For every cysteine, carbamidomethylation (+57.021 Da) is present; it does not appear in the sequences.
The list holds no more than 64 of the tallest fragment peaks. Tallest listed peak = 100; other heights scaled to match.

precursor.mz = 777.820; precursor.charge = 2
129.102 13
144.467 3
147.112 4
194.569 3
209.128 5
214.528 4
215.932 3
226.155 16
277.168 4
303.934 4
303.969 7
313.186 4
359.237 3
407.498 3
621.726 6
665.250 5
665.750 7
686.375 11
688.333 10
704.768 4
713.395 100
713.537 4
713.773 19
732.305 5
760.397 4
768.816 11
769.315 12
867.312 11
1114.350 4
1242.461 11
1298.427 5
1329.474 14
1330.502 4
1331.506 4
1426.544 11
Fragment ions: none made
Best candidate: not identified

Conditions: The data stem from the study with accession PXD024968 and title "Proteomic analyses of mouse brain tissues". The sample was taken from Mus musculus. Tissue proteins run briefly into an SDS-PAGE gel, single band excised, trypsin digested; label-free shotgun LC-MS/MS on a Q Exactive HF; Mascot search against mouse SwissProt. Cleavage enzyme: trypsin. MS2 spectra: HCD, acquired on Q Exactive HF.